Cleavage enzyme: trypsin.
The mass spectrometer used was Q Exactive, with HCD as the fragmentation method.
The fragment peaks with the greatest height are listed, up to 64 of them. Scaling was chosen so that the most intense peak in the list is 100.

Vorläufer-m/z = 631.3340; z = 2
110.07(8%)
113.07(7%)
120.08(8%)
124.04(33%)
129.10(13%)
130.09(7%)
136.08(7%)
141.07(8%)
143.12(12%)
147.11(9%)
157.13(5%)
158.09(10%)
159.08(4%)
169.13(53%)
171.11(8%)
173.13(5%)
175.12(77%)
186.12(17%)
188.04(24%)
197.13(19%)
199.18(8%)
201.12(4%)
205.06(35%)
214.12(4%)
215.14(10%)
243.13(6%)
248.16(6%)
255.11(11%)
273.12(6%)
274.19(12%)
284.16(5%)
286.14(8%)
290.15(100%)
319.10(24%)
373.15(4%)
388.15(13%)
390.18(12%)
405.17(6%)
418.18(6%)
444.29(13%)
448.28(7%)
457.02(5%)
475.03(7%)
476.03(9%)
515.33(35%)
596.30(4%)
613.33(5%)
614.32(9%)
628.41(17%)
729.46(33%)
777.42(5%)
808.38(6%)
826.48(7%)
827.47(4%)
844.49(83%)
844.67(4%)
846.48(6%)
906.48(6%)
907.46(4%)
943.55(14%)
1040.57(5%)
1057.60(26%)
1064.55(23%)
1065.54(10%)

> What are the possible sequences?
* GM[+15.9949]NVDTIAGIVR - 0.99

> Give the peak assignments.
m/z 141.07: b2-64
m/z 143.12: internal-GI-28
m/z 158.09: y1-17
m/z 171.11: internal-GI
m/z 175.12: y1
m/z 186.12: internal-NV-28
m/z 197.13: internal-TI-18
m/z 205.06: b2
m/z 214.12: internal-NV
m/z 215.14: internal-TI
m/z 255.11: b3-64
m/z 274.19: y2
m/z 319.10: b3
m/z 390.18: a4
m/z 418.18: b4
m/z 444.29: y4
m/z 515.33: y5
m/z 628.41: y6
m/z 729.46: y7
m/z 826.48: y8-18
m/z 827.47: y8-17
m/z 844.49: y8
m/z 943.55: y9
m/z 1040.57: y10-17
m/z 1057.60: y10